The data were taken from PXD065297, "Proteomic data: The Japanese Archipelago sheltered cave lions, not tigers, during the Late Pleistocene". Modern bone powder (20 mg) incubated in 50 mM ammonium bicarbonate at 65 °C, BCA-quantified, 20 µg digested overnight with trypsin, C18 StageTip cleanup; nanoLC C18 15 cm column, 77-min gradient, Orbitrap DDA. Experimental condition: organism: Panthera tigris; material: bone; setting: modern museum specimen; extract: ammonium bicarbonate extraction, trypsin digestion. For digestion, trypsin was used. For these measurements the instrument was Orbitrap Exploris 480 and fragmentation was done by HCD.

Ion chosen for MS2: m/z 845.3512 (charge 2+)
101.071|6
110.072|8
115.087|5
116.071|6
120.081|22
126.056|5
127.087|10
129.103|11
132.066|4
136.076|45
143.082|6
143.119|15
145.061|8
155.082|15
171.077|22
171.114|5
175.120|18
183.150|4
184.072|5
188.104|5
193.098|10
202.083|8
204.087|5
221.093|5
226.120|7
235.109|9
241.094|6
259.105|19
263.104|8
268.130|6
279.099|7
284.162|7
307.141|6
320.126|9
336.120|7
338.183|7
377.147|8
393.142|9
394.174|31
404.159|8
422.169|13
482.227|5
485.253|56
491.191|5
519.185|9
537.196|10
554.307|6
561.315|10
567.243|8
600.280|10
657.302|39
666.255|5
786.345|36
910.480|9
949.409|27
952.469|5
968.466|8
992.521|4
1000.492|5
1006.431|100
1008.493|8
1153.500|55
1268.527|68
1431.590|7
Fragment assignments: {"y(1) +R": 175.12, "y(2) +Y": 338.18, "y(3) +F": 485.25, "y(4) +D": 600.28, "y(5) +G": 657.30, "y(6) +E": 786.35, "y(7) +Y": 949.41, "y(8) +G": 1006.43, "y(9) +F": 1153.50, "y(10) +D": 1268.53, "y(11) +Y": 1431.59, "b(2) +SG": 145.06, "b(3) +G": 202.08, "b(4) +G": 259.11, "b(5) +Y": 422.17, "b(6) +D": 537.20, "b(3)-H2O": 184.07, "b(4)-H2O": 241.09, "b(5)-H2O": 404.16, "b(6)-H2O": 519.19, "b(7)-H2O": 666.26, "a(5)": 394.17, "internal GY-CO": 193.10, "internal GY": 221.09, "internal DF-CO": 235.11, "internal DF": 263.10, "internal YD": 279.10, "internal DFG": 320.13, "internal GYD": 336.12, "internal GGYD": 393.14, "imm. F": 120.08, "imm. Y": 136.08}
Proposed peptides: {"SGGGYDFGYEGDFYR": "99%"}
Modified residues: none; Elemental formula: C77H96N18O26; Monoisotopic mass: 1688.6743 Da; Precursor mass error: +8.0 ppm; Cleavages seen: 13 of 14; Peptide ends: one end was not made by the enzyme; Order taken from the database: S1-G2